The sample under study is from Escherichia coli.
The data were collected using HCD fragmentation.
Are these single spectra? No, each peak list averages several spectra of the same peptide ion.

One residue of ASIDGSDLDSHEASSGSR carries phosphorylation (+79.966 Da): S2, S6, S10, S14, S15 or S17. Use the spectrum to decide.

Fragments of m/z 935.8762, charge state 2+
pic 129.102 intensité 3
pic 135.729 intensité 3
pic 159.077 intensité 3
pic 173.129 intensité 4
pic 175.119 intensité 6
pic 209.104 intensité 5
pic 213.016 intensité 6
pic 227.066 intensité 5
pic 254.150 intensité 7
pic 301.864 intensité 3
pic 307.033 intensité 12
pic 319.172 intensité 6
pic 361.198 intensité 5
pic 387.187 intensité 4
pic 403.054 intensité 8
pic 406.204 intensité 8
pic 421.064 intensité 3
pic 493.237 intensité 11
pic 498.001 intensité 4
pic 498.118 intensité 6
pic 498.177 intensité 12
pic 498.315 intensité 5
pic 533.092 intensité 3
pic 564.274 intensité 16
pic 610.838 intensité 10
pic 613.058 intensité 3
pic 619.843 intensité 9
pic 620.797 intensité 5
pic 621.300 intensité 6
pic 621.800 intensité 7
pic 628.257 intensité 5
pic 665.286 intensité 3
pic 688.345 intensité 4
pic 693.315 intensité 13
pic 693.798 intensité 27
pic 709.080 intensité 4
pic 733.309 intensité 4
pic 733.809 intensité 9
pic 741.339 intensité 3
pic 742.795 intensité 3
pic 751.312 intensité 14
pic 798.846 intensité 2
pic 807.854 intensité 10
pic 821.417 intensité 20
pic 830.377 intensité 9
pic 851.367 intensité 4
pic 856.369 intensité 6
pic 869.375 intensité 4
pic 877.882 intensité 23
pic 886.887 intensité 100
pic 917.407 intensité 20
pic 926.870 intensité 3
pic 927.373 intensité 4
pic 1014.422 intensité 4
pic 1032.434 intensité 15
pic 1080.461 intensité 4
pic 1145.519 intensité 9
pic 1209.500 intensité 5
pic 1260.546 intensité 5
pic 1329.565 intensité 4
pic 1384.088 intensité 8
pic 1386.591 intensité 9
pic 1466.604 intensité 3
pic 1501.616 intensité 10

Site = S6; peptide = ASIDGS[Phospho]DLDSHEASSGSR. The fragment evidence, b2 at 159.077 and b4 at 387.187, agrees with S6 but not with S2. y9 at 917.407, y10 at 1032.434 and y11 at 1145.519 will fit S6 but will not fit S10. A modification at S6 accounts for y7 at 693.315, y9 at 917.407 and y10 at 1032.434, whereas one at S14 does not.

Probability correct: 99%
Explained peaks:
175.119	y1
319.172	y3
406.204	y4
493.237	y5
564.274	y6
693.315	y7
830.377	y8
917.407	y9
1032.434	y10
1145.519	y11
1260.546	y12
159.077	b2
387.187	b4
1014.422	y10-18
1329.565	y13-98
665.286	y13-98(2+)
1386.591	y14-98
693.798	y14-98(2+)
1501.616	y15-98
751.312	y15-98(2+)
807.854	y16-98(2+)
851.367	y17-98(2+)
254.150	b3-18
628.257	b7-98
741.339	b8-98
856.369	b9-98
1080.461	b11-98
1209.500	b12-98
886.887	precursor-98(2+)
926.870	precursor-18(2+)
927.373	precursor-18(2+) 13C